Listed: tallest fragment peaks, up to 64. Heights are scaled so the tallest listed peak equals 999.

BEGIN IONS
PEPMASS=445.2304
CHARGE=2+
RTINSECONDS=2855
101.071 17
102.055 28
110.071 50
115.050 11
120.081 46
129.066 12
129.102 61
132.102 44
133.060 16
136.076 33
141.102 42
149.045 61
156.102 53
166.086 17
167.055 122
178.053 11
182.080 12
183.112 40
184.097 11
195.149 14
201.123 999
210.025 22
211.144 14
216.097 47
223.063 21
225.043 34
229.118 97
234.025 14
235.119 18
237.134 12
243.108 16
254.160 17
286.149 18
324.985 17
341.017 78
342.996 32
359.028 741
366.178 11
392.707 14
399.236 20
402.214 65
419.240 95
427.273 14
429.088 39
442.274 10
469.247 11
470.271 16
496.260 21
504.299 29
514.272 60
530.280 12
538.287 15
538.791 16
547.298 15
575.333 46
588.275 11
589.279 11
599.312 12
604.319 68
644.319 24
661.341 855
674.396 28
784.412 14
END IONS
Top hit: DIGGQPRF
P(correct): 0.99
Close rivals: nothing close
Formula: C39H60N12O12
Monoisotopic mass: 888.4454 Da
Error: +1.0 ppm
Explained intensity: 53%
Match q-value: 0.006
Measured neutral mass: 888.446 Da
Order not fixed by the main ion series: D1-I2, P6-R7
Assignments:
m/z 166.09: y1
m/z 419.24: y3
m/z 547.30: y4
m/z 604.32: y5
m/z 661.34: y6
m/z 229.12: b2
m/z 402.21: y3-NH3
m/z 644.32: y6-NH3
m/z 201.12: a2
m/z 115.05: internal-GG
m/z 243.11: internal-GGQ
m/z 254.16: internal-PR
m/z 101.07: imm Q
m/z 120.08: imm F

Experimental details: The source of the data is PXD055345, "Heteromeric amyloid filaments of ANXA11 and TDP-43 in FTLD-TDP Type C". Sample from Homo sapiens. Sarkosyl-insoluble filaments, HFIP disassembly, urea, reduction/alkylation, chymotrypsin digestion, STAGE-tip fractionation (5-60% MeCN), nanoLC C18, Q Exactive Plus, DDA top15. Conditions of this sample: material: prefrontal cortex, sarkosyl-insoluble filament extract; clinical group: FTLD-TDP type C; extract: sarkosyl-insoluble, chymotrypsin digest; fraction: 1. The digestion used chymotrypsin. Mass spectrometer Q Exactive Plus, fragmentation HCD.